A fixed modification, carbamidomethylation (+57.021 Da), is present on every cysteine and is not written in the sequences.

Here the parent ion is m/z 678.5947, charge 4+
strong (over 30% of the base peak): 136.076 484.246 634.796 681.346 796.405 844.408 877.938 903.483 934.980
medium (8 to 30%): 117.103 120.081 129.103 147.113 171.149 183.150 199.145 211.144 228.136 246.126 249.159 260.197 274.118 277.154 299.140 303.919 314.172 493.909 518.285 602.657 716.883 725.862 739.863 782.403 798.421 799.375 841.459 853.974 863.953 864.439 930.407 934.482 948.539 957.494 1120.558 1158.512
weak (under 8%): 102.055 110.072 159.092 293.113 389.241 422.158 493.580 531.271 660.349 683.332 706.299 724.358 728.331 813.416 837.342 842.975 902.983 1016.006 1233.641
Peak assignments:
ion	m/z
y1+	147.113
y2+	260.197
y3+	389.241
y4+	518.285
y5+	681.346
y6+	844.408
y7+	957.494
y8+	1120.558
y9+	1233.641
y18+++	813.416
b2+	274.118
b9++	634.796
b11++	739.863
b11+++	493.580
b12++	796.405
b12+++	531.271
b13++	877.938
b14++	934.482
b15++	1016.006
y1-H2O+	129.103
y12-NH3++	782.403
a2+	246.126
int. PL-CO	183.150
int. PL	211.144
int. LY-CO	249.159
int. LY	277.154
int. YE	293.113
int. YEE	422.158
imm(E)	102.055
imm(H)	110.072
imm(Y)	136.076
imm(W)	159.092
b14++ 13C	934.980
Candidate peptides:
* SWWEKREEHPLLYLYYEELK - high, 99%
Modified residues: none | Calculated monoisotopic mass: 2710.3431 Da | Error: +2.4 ppm | Bond coverage: 11 of 19 | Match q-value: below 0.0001 | From protein: Sulfotransferase 1B1 (Sult1b1, Q9QWG7) | Residues the ladder does not order: S1-W2, W3-H9, P10-L11

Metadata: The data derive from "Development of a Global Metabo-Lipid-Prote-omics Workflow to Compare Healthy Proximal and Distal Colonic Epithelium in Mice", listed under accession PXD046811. Organism: Mus musculus. Proximal and distal colonic epithelium of healthy wild-type mice were compared using a combined metabolomics, lipidomics and proteomics workflow. Each colon region was sampled from four mice in three biopsies each. The proteomics data are label-free. Conditions of this sample: genotype: wild type; health: healthy. For digestion, trypsin was used. Fragmentation by HCD; spectra measured on Q Exactive HF-X.